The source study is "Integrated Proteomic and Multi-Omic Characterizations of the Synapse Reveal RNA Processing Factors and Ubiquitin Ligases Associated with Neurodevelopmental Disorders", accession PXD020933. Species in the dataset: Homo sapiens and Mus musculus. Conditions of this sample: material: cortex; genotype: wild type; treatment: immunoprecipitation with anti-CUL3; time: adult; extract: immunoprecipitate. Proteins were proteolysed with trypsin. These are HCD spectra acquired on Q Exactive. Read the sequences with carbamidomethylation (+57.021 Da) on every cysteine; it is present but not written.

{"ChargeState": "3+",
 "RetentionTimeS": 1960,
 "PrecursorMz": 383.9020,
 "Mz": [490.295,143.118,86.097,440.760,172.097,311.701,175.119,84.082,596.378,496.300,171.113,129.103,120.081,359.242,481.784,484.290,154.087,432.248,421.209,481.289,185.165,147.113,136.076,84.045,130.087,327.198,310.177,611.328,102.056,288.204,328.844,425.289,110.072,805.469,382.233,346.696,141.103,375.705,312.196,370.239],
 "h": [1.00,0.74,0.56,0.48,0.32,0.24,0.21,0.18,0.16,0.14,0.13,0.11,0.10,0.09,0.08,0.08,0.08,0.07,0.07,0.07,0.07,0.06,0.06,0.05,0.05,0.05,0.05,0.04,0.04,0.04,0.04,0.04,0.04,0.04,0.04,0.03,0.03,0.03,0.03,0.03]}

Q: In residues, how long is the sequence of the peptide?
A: The peptide is 10 residues long.

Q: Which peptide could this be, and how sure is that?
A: GLVLRDHAIR - 99%

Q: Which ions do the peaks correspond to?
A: 86.10 is immonium L/I, 110.07 is immonium H, 143.12 is a2, 171.11 is b2, 175.12 is y1, 288.20 is y2, 327.20 is y8^3+, 359.24 is y3, 375.71 is y6-17^2+, 432.25 is y7-17^2+, 440.76 is y7^2+, 481.29 is y8-18^2+, 481.78 is y8-17^2+, 484.29 is VLRD internal, 490.30 is y8^2+, 496.30 is y4, 611.33 is y5